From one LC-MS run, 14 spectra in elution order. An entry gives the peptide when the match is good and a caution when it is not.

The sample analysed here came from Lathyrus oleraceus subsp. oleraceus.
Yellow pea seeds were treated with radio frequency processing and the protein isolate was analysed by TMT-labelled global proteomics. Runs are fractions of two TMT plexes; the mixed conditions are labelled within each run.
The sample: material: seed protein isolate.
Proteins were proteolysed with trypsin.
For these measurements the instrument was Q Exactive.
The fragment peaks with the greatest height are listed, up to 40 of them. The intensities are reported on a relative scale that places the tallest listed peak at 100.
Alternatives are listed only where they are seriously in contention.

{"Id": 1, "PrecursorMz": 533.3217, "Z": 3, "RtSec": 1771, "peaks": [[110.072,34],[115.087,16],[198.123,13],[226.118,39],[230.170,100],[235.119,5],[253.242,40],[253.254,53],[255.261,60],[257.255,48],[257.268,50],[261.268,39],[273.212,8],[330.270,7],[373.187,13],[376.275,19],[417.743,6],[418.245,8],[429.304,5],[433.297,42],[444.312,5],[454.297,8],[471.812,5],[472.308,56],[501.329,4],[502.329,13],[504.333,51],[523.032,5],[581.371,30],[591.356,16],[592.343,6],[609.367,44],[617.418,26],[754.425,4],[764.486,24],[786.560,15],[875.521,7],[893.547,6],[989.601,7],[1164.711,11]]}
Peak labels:
110.072  imm. H
198.123  int(PQ-28)
226.118  int(PQ)
230.170  cleaved tag
235.119  int(HP)
330.270  a1
373.187  int(PQF)
376.275  y1
417.743  b5^2
433.297  y2
444.312  a2
454.297  b2-18
472.308  b2
504.333  y3
581.371  a3
591.356  b3-18
592.343  b3-17
609.367  b3
617.418  y4
764.486  y5
875.521  y6-17
989.601  y7
Candidate: K(tmt)NHPQFLAGK(tmt), tentative, 60%; or (tmt)-KNHPQFLAGK(tmt), doubtful, 35%
Species: Pisum sativum

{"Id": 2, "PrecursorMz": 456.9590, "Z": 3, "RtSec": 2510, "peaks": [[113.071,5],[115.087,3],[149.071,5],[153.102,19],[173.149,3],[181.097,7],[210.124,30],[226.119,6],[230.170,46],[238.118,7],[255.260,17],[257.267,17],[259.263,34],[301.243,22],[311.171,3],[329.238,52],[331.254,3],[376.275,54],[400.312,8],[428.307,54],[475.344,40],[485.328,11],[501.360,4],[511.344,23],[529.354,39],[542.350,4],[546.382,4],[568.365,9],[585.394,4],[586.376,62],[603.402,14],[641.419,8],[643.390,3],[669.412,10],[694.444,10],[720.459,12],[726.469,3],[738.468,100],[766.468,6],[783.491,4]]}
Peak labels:
153.102  int(T(-h2o)P-28)
181.097  int(T(-h2o)P)
226.119  int(PQ)
230.170  cleaved tag
238.118  int(GT(-h2o)P)
301.243  a1
329.238  b1
376.275  y1
400.312  a2
428.307  b2
475.344  y2
501.360  a3
511.344  b3-18
529.354  b3
568.365  b4-18
585.394  y3-18
586.376  b4
603.402  y3
641.419  a5
669.412  b5
738.468  a6
766.468  b6
783.491  y5
Candidate: (tmt)-VVTGT(-h2o)PQVK(tmt), fairly confident, 85%; or something else, doubtful, 15%
Bond coverage: 8 of 8 | Species: Pisum sativum | Residues the ladder does not order: none

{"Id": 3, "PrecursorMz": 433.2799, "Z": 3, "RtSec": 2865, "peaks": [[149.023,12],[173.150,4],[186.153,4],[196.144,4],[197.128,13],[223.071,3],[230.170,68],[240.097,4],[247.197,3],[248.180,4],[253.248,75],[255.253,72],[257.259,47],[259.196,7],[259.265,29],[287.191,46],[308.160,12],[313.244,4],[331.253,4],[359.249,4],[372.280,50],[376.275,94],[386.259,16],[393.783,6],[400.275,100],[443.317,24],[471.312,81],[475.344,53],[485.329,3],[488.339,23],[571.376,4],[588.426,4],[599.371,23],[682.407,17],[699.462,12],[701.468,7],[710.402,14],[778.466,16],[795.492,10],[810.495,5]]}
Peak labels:
230.170  cleaved tag
240.097  int(QQ(-nh3))
259.196  a1
287.191  b1
359.249  y1-17
372.280  a2
376.275  y1
400.275  b2
443.317  a3
471.312  b3
475.344  y2
571.376  a4
588.426  y3
599.371  b4
682.407  a5
699.462  y4
710.402  b5
810.495  y5-17
Candidate: (tmt)-GLAQQ(-nh3)LVK(tmt), fairly confident, 90%
Bond coverage: 7 of 7 | Species: Pisum sativum | Residues the ladder does not order: none

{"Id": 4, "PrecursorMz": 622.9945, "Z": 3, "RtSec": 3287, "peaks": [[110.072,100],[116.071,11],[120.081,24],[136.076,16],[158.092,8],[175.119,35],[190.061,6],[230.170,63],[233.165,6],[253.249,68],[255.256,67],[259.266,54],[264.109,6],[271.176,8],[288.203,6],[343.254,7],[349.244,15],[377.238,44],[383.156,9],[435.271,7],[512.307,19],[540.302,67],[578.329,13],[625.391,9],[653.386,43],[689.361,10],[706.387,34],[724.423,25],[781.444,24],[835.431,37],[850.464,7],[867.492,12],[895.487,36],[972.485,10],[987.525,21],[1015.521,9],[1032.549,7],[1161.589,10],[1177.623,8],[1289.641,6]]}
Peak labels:
110.072  imm. H
120.081  imm. F
136.076  imm. Y
158.092  y1-17
175.119  y1
230.170  cleaved tag
271.176  y2-17
288.203  y2
349.244  a1
377.238  b1
435.271  y3
512.307  a2
540.302  b2
578.329  y4
625.391  a3
653.386  b3
689.361  y5-17
706.387  y5
724.423  b4
781.444  b5
835.431  y6
867.492  a6
895.487  b6
972.485  y7
1015.521  b7-17
1032.549  b7
1161.589  b8
1289.641  b9
Candidate: (tmt)-FYLAGNHEQE(me)FLR, fairly confident, 90%
Bond coverage: 12 of 12 | Residues the ladder does not order: none

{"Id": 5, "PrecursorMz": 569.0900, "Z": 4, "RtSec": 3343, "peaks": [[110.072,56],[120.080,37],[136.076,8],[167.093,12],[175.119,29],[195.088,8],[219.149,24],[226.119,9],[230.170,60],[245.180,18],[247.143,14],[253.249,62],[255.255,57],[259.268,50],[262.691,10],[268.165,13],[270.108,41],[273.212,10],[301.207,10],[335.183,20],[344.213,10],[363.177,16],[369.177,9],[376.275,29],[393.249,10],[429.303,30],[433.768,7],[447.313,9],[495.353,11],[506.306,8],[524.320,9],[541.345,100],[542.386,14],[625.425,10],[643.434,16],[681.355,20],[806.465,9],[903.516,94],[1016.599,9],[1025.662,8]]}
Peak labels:
110.072  imm. H
120.080  imm. F
167.093  int(GH-28)
175.119  y1
195.088  int(GH)
219.149  int(VF-28)
226.119  int(PAG)
230.170  cleaved tag
247.143  int(VF)
262.691  b3-18^2
268.165  int(PVA)
270.108  int(PGD)
363.177  int(PAGH)
369.177  int(PGDV)
429.303  b2
506.306  b8^2
524.320  y5-17
541.345  y5
542.386  b3
625.425  b4-18
643.434  b4
806.465  y8
903.516  y9
1016.599  y10
Candidate: AK(tmt)LTPGDVFVIPAGHPVAVR, fairly confident, 90%
Bond coverage: 9 of 19 | Residues the ladder does not order: A1-K2, P5-V8, F9-V10, A13-H15, P16-V19

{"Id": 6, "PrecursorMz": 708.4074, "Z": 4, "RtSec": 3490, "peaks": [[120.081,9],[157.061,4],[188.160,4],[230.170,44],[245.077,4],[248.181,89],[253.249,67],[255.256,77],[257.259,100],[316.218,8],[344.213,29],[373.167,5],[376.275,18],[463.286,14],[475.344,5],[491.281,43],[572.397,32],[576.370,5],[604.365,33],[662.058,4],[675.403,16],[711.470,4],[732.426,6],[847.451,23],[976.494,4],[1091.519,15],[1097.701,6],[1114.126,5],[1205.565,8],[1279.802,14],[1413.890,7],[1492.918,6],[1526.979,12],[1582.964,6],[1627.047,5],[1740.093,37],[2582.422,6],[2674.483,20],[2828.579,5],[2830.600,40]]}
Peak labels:
120.081  imm. F
230.170  cleaved tag
316.218  a1
344.213  b1
376.275  y1
463.286  a2
475.344  y2
491.281  b2
576.370  a3
604.365  b3
675.403  b4
732.426  b5
1114.126  y16^2
2830.600  prec
Candidate: (tmt)-NFLAGEEDN(-nh3)VISQIQK(tmt)QVK(tmt), doubtful, 15%; or (tmt)-NFLAGEEDNVISQIQK(tmt)Q(-nh3)VK(tmt), doubtful, 10%; or (tmt)-NFLAGEEDNVISQ(-nh3)IQK(tmt)QVK(tmt), doubtful, 10%; or (tmt)-NFLAGEEDNVISQIQ(-nh3)K(tmt)QVK(tmt), doubtful, 10%; or something else, tentative, 55%

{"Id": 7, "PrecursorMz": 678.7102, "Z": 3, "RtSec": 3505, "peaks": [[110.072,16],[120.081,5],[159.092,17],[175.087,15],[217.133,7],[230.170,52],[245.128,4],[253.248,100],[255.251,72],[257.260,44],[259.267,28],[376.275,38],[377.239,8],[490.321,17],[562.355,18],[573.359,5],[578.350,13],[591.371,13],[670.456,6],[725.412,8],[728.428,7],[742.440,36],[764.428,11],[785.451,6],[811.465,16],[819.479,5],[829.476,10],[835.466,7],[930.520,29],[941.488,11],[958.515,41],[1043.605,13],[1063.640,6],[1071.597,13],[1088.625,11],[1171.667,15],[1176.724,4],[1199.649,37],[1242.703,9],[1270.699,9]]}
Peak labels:
159.092  imm. W
230.170  cleaved tag
376.275  y1
562.355  y2
725.412  b4-17
742.440  b4
764.428  y3
811.465  b5-18
829.476  b5
835.466  y4
930.520  a6
941.488  b6-17
958.515  b6
1043.605  a7
1071.597  b7
1171.667  a8
1199.649  b8
1242.703  a9
1270.699  b9
Candidate: (tmt)-LRQDSELQAW(ox)WK(tmt), doubtful, 35%; or (tmt)-LRQDSELQAWW(ox)K(tmt), doubtful, 35%; or something else, doubtful, 30%

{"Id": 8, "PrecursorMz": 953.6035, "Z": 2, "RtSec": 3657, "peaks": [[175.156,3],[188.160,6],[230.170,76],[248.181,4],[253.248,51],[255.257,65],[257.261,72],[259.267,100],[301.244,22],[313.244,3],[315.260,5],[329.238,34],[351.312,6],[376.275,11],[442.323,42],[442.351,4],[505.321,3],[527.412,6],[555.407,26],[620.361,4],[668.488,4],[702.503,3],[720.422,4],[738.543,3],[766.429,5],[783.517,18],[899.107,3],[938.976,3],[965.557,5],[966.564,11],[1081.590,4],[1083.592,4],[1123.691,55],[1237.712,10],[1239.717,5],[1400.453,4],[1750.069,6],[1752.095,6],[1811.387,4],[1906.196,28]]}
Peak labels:
230.170  cleaved tag
301.244  a1
329.238  b1
376.275  y1
442.323  b2
505.321  y2
527.412  a3
555.407  b3
620.361  int(N(deam)K(tmt)F)
668.488  b4
766.429  y4
783.517  b5
1123.691  y5
1906.196  prec
Candidate: (tmt)-VLILN(deam)K(tmt)FNEK(tmt), fairly confident, 90%
Bond coverage: 8 of 9 | Species: Pisum sativum | Residues the ladder does not order: F7-N8

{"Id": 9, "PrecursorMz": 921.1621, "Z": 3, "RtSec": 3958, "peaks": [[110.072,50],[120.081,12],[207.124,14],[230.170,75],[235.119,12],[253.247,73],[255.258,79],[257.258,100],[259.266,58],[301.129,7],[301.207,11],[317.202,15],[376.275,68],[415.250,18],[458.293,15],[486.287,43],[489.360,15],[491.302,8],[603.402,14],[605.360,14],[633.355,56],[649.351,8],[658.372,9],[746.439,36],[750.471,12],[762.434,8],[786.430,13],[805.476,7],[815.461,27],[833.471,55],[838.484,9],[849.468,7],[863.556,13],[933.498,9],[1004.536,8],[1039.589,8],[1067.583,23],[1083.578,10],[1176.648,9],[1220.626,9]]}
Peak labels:
110.072  imm. H
120.081  imm. F
207.124  int(PH-28)
230.170  cleaved tag
235.119  int(PH)
301.207  b1
376.275  y1
415.250  b2
458.293  a3
486.287  b3
489.360  y2
603.402  y3
605.360  a4
633.355  b4
746.439  b5
750.471  y4
805.476  a6
815.461  b6-18
833.471  b6
863.556  y5
1039.589  a8
1067.583  b8
1220.626  b9
Candidate: (tmt)-ANAFLSPHH(ox)YDSEAILFNIK(tmt), tentative, 45%; or (tmt)-ANAFLSPH(ox)HYDSEAILFNIK(tmt), doubtful, 15%; or (tmt)-ANAFLSP(ox)HHYDSEAILFNIK(tmt), doubtful, 10%; or something else, doubtful, 30%

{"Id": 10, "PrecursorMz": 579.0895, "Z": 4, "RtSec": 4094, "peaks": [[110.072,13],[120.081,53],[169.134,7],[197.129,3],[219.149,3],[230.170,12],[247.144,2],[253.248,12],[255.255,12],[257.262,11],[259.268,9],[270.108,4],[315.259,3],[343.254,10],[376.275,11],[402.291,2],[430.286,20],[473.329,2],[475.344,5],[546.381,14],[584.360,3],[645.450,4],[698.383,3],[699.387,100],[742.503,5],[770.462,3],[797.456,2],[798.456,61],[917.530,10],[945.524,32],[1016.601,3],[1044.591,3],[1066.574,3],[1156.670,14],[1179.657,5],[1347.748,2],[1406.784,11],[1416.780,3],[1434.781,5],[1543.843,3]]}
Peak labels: none made
Candidate: no reliable match

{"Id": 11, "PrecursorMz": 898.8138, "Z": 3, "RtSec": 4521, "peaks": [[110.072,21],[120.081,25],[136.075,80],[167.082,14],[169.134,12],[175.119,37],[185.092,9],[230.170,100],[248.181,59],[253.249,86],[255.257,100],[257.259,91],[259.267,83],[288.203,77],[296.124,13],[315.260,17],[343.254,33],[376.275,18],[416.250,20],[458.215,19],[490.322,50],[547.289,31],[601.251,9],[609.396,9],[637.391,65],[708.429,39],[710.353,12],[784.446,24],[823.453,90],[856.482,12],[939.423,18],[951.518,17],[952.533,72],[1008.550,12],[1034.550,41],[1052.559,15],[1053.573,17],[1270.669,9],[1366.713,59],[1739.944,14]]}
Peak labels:
110.072  imm. H
120.081  imm. F
136.075  imm. Y
167.082  int(PS-18)
175.119  y1
185.092  int(PS)
230.170  cleaved tag
315.260  a1
343.254  b1
458.215  y3-17
490.322  b2
609.396  a3
637.391  b3
708.429  b4
784.446  y6
823.453  b5
951.518  b6
952.533  y8
1034.550  b7-18
1052.559  b7
1366.713  y12
Candidate: (tmt)-IFFAN(deam)QTYLPSETPAPLVHYR, confident, 99%
Bond coverage: 11 of 20 | Residues the ladder does not order: Y8-L9, P10-T13, P14-A15, P16-Y20

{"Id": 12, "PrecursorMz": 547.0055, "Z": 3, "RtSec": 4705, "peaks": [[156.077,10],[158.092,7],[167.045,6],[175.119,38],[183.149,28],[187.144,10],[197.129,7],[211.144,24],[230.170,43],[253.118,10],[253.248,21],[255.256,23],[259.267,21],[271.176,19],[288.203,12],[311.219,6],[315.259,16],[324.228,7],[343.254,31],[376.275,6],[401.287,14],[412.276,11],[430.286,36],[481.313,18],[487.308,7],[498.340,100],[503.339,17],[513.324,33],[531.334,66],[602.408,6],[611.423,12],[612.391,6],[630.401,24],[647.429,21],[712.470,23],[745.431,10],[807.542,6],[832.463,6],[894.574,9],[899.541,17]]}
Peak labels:
158.092  y1-17
175.119  y1
183.149  int(LP-28)
211.144  int(LP)
230.170  cleaved tag
271.176  y2-17
288.203  y2
315.259  a1
324.228  int(LPI)
343.254  b1
401.287  y3
412.276  b2-18
430.286  b2
481.313  y4-17
498.340  y4
503.339  a3
513.324  b3-18
531.334  b3
602.408  a4
611.423  y5
612.391  b4-18
630.401  b4
712.470  y6
807.542  y7-18
894.574  y8-18
Candidate: (tmt)-ISTVN(-nh3)SLTLPILR, leaning, 75%; or something else, doubtful, 25%

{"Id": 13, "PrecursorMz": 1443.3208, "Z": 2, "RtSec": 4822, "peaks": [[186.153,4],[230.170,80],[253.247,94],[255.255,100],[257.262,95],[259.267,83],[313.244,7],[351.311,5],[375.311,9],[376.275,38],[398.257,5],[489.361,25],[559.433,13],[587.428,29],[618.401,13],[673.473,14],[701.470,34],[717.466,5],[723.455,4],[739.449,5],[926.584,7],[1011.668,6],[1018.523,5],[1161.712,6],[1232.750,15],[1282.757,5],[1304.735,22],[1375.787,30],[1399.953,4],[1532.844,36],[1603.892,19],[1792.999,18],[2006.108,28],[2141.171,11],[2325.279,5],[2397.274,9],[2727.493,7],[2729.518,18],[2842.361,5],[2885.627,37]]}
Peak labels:
230.170  cleaved tag
376.275  y1
489.361  y2
559.433  a1
587.428  b1
618.401  y3
673.473  a2
701.470  b2
717.466  y4
926.584  b4
1282.757  b7
1532.844  b9
1603.892  y11
1792.999  b11
2006.108  b13
2397.274  b16
2885.627  prec
Candidate: (tmt)-K(tmt)NPQLQDLDIFVNYVEIK(tmt) with a sodium ion in place of a proton (+21.982 Da) (unlocalised), fairly confident, 90%

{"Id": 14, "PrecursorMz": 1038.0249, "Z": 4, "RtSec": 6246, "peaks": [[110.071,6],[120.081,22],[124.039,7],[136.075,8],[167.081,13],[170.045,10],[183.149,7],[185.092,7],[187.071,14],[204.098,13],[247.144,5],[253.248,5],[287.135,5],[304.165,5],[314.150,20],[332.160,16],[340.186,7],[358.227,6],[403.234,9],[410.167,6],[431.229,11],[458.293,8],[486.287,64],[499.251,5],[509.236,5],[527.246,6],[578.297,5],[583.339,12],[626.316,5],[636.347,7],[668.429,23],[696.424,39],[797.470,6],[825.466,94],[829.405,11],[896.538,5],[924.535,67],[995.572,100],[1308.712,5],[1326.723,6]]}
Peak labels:
110.071  imm. H
120.081  imm. F
136.075  imm. Y
167.081  int(PS-18)
185.092  int(PS)
187.071  y2-17
204.098  y2
247.144  int(FV)
287.135  int(TGQ)
314.150  int(PSF-18)
332.160  int(PSF)
340.186  int(PIE)
358.227  b2
431.229  int(PSFV)
458.293  a3
486.287  b3
527.246  int(PN[+0.9840]GGTV)
578.297  int(PSFVF)
583.339  b4
668.429  a5
696.424  b5
797.470  a6
825.466  b6
829.405  y9
896.538  a7
924.535  b7
995.572  b8
1308.712  b11-18
1326.723  b11
Candidate: [+229.1629]-AGQPIEVAPSFVFLASNQC[+45.9877]SSYITGQVLHPN[+0.9840]GGTVVNA, leaning, 70%; or [+229.1629]-AGQPIEVAPSFVFLASNQC[+45.9877]SSYITGQVLHPNGGTVVNA via the M+1 peak, doubtful, 5%; or something else, doubtful, 25%